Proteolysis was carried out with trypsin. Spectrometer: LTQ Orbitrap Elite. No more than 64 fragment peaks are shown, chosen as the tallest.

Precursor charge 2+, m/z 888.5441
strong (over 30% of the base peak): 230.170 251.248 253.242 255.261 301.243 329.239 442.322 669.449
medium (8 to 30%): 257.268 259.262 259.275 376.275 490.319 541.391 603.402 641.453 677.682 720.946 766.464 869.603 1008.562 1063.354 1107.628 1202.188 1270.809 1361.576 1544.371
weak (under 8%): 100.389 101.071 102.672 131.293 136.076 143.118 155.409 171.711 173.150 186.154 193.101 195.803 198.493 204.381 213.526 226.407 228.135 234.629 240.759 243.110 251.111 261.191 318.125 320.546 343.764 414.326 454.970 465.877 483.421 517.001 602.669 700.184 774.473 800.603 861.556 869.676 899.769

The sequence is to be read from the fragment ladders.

Precursor m/z 888.5441 at 2+ works out to 1775.074 Da neutral mass.

Reading the y ions from the C-terminus, with water plus a proton (19.018) as the start:
y1 376.275: +357.257 = K(+229.16)
y2 490.319: +114.044 = N
y3 603.402: +113.083 = L/I
y4 766.464: +163.062 = Y
y? 1008.562: +242.098 = a gap (could be N + Q, in either order)
y? 1107.628: +99.066 = V
Interval from the last y ion to the full peptide (MH+): 668.45 = a gap that this step does not resolve

b ladder, read from the N-terminal end, beginning with a proton (1.007):
b1 329.239: +328.232 = V with the terminal +229.16
b2 442.322: +113.083 = L/I
b3 541.391: +99.069 = V
b4 669.449: +128.058 = Q

That gives [+229.1629]-VLVQV[242.098 Da]YLNK[+229.1629]; these steps do not settle the rest. Any L could be I.

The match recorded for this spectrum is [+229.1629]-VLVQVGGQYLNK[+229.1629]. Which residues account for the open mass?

GGQ accounts for the 242.098 gap (calc. 242.102).
Whole peptide: calculated 1775.071 Da, measured 1775.074.

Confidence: 99%
Ion assignments: 101.071 immonium Q | 136.076 immonium Y | 230.170 tag ion | 243.110 int GGQ | 301.243 a1 | 329.239 b1 | 376.275 y1 | 414.326 a2 | 442.322 b2 | 490.319 y2 | 541.391 b3 | 603.402 y3 | 641.453 a4 | 669.449 b4 | 766.464 y4 | 1008.562 y7 | 1107.628 y8